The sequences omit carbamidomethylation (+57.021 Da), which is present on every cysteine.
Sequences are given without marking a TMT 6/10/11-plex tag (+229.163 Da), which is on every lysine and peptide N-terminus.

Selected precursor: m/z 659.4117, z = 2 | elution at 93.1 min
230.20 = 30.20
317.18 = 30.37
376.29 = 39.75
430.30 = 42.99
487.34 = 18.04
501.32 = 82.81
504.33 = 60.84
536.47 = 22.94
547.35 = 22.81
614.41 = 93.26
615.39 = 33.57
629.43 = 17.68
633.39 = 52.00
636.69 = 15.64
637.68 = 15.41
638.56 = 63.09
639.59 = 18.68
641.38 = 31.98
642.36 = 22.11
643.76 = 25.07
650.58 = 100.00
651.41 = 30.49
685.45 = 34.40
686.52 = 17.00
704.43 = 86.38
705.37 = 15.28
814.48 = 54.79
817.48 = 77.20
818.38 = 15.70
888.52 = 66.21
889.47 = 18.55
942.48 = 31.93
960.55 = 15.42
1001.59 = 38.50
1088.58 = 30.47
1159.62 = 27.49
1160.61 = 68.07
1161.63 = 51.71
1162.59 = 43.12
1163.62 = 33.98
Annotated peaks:
317.18 → b1
376.29 → y1
430.30 → b2
487.34 → y2-NH3
501.32 → b3
504.33 → y2
614.41 → b4
615.39 → b4 isotope
633.39 → y3
650.58 → prec-H2O^2
685.45 → b5
686.52 → b5 isotope
704.43 → y4
705.37 → y4 isotope
814.48 → b6
817.48 → y5
818.38 → y5 isotope
888.52 → y6
889.47 → y6 isotope
942.48 → b7
1001.59 → y7
Call: SLALAEQK
Probability correct: 99%
Modified residues: only the fixed ones
Chemical formula: C53[13C]8H106N12[15N]2O17
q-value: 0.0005
Protein match: TRAF3-interacting JNK-activating modulator (TRAF3IP3, Q9Y228)
Protein positions: 307-314
Protein's organism: Homo sapiens
Precursor neutral mass: 1316.809 Da
Order not fixed by the main ion series: none

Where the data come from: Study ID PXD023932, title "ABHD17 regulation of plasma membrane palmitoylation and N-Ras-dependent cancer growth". The sample derives from Homo sapiens. Experimental condition: strain: OCI-AML3; material: cells. The digest was prepared with trypsin. Which fragmentation method? CID. Fragment tolerance: 0.5 m/z.